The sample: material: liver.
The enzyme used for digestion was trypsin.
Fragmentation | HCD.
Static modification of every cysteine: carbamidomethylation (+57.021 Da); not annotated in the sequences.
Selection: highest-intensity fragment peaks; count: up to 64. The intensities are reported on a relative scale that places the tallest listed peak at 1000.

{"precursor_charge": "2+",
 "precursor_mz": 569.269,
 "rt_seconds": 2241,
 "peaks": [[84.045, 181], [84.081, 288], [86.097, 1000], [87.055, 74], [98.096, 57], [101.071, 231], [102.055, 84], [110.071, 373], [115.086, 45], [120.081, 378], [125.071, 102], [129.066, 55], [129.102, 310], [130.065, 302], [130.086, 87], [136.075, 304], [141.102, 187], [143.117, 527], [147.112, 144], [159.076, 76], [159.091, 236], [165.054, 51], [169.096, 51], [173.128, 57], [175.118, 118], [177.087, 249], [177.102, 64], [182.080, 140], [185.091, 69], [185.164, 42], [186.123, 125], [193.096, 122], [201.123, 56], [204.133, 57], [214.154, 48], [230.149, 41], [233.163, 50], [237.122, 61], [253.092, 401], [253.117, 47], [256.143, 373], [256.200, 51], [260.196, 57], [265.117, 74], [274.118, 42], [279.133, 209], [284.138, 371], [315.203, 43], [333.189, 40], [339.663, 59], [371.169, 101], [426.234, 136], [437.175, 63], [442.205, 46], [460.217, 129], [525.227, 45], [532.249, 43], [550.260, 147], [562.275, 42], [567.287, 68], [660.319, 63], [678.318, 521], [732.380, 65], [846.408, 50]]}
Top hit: HDPSLQPWSA (prob. 0.99)
Calculated monoisotopic mass: 1136.5251 Da
Explained intensity: 41%
Cleavages seen: 5 of 9
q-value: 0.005
Observed mass: 1136.523 Da
Termini: one end was not made by the enzyme
Annotation: 84.045 [imm Q-NH3], 86.097 [imm L/I], 101.071 [imm Q], 110.071 [imm H], 159.076 [y2-H2O], 159.091 [imm W], 177.087 [y2], 253.092 [b2], 339.663 [b6 2+], 371.169 [int PWS], 426.234 [int PSLQ], 437.175 [b4], 442.205 [y4-H2O], 460.217 [y4], 532.249 [b5-H2O], 550.260 [b5], 678.318 [b6]